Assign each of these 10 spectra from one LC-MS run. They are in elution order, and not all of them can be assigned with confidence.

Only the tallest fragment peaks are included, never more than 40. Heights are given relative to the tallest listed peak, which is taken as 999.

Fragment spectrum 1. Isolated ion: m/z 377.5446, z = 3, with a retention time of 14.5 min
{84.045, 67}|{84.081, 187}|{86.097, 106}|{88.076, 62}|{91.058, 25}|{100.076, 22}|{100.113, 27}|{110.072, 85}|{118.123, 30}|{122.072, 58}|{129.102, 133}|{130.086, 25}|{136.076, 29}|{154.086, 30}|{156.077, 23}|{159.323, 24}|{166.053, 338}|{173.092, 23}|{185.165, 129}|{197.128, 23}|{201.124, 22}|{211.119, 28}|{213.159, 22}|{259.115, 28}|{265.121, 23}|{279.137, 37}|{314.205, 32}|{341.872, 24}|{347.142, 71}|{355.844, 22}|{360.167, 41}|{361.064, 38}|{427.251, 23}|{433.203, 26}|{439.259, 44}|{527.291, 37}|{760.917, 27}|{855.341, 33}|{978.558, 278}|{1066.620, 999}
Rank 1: no peptide assigned

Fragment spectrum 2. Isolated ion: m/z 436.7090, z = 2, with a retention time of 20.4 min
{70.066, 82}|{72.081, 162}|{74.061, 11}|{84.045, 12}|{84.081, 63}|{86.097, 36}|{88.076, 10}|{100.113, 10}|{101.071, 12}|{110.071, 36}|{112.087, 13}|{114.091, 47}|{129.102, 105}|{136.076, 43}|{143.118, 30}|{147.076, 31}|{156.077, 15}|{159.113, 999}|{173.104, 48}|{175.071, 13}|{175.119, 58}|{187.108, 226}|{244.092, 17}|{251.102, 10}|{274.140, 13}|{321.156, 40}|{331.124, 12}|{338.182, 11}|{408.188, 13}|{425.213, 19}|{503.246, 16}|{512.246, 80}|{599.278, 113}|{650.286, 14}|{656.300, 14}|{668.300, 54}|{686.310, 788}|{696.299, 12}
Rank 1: SVSSSSYR
Match confidence: 98%
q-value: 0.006
Matched peaks:
| m/z | ion |
|---|---|
| 175.119 | y_1 |
| 338.182 | y_2 |
| 425.213 | y_3 |
| 512.246 | y_4 |
| 599.278 | y_5 |
| 686.310 | y_6 |
| 187.108 | b_2 |
| 274.140 | b_3 |
| 321.156 | y_2-NH3 |
| 408.188 | y_3-NH3 |
| 668.300 | y_6-H2O |
| 159.113 | a_2 |
| 147.076 | int SS-CO |
| 175.071 | int SS |
| 251.102 | int SY |
| 72.081 | immonium V |
| 112.087 | immonium R-NH3 |
| 136.076 | immonium Y |

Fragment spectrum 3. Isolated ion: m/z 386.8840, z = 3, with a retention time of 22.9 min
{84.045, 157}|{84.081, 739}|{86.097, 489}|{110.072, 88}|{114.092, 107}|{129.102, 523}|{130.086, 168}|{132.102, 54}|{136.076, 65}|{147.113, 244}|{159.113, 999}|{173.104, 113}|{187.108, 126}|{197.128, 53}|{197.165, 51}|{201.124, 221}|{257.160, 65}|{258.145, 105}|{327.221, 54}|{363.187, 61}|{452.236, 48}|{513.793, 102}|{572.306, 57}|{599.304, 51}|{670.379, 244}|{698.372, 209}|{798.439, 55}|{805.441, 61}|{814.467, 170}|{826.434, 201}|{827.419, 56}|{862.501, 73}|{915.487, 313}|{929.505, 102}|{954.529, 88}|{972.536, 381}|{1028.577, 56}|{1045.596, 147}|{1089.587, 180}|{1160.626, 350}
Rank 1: unassigned

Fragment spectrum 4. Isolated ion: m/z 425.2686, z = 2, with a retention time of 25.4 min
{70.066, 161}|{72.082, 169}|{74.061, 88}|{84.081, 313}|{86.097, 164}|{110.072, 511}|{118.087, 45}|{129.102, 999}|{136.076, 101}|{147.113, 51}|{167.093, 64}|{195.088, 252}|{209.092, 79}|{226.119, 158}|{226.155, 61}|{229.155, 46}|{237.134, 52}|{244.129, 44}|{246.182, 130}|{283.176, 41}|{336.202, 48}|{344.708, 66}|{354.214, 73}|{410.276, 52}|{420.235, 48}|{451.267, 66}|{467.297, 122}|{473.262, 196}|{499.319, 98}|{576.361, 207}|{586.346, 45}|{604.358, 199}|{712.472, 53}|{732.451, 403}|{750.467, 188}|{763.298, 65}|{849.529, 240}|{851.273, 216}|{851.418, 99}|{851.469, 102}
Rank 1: HGPKALKV
Match confidence: 90%
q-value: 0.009
Matched peaks:
| m/z | ion |
|---|---|
| 118.087 | y_1 |
| 246.182 | y_2 |
| 712.472 | y_7 |
| 195.088 | b_2 |
| 420.235 | b_4 |
| 604.358 | b_6 |
| 732.451 | b_7 |
| 229.155 | y_2-NH3 |
| 473.262 | b_5-H2O |
| 237.134 | b_5-H2O++ |
| 586.346 | b_6-H2O |
| 167.093 | a_2 |
| 576.361 | a_6 |
| 849.529 | prec |
| 226.155 | int PK |
| 283.176 | int GPK |
| 354.214 | int GPKA |
| 410.276 | int PKAL |
| 70.066 | immonium P |
| 72.082 | immonium V |
| 84.081 | immonium K-NH3 |
| 86.097 | immonium L/I |
| 110.072 | immonium H |

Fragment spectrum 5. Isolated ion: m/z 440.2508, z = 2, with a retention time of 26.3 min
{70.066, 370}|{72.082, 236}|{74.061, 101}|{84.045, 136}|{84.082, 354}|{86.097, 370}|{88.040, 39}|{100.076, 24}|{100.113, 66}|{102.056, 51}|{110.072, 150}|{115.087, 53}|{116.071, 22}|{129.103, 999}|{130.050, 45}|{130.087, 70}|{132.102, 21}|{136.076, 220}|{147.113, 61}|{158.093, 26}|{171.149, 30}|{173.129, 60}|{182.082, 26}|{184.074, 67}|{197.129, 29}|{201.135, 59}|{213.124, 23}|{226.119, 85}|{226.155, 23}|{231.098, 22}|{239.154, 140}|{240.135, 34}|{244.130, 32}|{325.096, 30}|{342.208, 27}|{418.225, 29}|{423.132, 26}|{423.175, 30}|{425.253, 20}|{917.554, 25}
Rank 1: no confident match

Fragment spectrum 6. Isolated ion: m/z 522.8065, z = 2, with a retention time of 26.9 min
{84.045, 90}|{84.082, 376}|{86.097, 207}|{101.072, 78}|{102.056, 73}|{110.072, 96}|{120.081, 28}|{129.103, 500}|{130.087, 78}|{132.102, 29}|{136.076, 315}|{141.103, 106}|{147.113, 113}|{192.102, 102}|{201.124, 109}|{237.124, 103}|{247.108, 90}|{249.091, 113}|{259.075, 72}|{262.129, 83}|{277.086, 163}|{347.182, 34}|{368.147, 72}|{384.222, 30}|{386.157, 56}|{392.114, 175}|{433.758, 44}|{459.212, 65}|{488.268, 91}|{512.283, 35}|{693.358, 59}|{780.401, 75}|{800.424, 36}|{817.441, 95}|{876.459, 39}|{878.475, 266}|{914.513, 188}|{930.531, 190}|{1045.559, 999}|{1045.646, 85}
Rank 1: KVNSEVQLK
Match confidence: 45%
Matched peaks:
| m/z | ion |
|---|---|
| 147.113 | y_1 |
| 817.441 | y_7 |
| 129.103 | y_1-H2O |
| 130.087 | y_1-NH3 |
| 800.424 | y_7-NH3 |
| 84.045 | immonium E-H2O |
| 84.082 | immonium K-NH3 |
| 86.097 | immonium L/I |
| 101.072 | immonium Q |
| 102.056 | immonium E |

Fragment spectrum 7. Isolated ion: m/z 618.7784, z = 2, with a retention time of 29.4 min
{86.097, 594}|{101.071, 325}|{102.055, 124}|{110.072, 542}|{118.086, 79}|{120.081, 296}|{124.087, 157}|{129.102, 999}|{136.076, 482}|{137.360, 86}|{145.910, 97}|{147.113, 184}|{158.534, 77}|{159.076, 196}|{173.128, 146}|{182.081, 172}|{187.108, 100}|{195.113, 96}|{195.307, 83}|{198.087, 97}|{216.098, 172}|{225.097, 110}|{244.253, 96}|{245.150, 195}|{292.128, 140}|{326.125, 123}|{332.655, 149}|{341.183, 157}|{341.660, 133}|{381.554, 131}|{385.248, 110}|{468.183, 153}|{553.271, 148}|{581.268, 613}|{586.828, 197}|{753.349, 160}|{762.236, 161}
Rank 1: HSDQITASSQY
Match confidence: 95%
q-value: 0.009
Matched peaks:
| m/z | ion |
|---|---|
| 182.081 | y_1 |
| 225.097 | b_2 |
| 468.183 | b_4 |
| 581.268 | b_5 |
| 341.660 | b_6++ |
| 753.349 | b_7 |
| 292.128 | y_2-H2O |
| 332.655 | b_6-H2O++ |
| 553.271 | a_5 |
| 86.097 | immonium L/I |
| 101.071 | immonium Q |
| 110.072 | immonium H |
| 136.076 | immonium Y |

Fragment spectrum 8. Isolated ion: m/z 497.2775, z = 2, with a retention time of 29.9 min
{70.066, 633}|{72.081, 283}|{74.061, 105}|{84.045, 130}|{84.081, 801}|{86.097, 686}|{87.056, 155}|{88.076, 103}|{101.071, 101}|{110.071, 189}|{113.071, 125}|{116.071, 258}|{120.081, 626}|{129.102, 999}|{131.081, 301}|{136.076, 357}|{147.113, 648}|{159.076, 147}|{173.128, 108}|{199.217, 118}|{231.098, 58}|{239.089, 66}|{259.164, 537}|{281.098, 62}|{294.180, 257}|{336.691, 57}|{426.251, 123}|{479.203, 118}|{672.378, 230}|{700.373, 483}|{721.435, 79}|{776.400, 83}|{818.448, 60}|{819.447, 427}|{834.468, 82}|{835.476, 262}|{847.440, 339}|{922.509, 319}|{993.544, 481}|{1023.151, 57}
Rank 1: ASNGRTLFK
Match confidence: 95%
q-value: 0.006
Matched peaks:
| m/z | ion |
|---|---|
| 147.113 | y_1 |
| 294.180 | y_2 |
| 721.435 | y_6 |
| 835.476 | y_7 |
| 922.509 | y_8 |
| 159.076 | b_2 |
| 700.373 | b_7 |
| 847.440 | b_8 |
| 129.102 | y_1-H2O |
| 818.448 | y_7-NH3 |
| 131.081 | a_2 |
| 672.378 | a_7 |
| 819.447 | a_8 |
| 993.544 | prec |
| 74.061 | immonium T |
| 84.081 | immonium K-NH3 |
| 86.097 | immonium L/I |
| 87.056 | immonium N |
| 120.081 | immonium F |

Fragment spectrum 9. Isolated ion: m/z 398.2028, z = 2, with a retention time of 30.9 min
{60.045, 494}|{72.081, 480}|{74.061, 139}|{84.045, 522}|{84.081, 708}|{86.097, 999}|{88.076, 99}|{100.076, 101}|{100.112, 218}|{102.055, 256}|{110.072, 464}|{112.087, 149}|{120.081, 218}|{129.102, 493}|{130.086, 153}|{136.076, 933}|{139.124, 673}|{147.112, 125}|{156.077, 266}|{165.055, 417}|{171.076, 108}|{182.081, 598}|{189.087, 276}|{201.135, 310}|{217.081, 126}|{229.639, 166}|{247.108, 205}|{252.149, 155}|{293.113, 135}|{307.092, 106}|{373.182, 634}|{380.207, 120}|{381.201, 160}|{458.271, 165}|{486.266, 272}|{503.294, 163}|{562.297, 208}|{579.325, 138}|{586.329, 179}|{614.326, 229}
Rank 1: no confident match

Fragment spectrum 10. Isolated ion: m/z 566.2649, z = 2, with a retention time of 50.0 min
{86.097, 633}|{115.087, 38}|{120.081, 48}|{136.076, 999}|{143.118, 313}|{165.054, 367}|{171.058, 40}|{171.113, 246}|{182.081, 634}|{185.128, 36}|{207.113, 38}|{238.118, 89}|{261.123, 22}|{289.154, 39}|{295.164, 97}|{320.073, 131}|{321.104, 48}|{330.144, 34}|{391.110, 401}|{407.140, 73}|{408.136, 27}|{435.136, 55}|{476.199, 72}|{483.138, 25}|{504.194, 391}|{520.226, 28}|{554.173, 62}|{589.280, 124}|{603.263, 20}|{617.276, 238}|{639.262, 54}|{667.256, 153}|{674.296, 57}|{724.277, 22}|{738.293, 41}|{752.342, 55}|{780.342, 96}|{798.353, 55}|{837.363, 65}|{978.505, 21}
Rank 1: unassigned

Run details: Sample origin: Homo sapiens. The sample: material: ovarian tumor tissue; clinical group: high-grade serous ovarian carcinoma; extract: MHC class I immunoprecipitated peptides (W6/32). Data were acquired on peptides that had not been treated with a protease. Instrument = Q Exactive HF.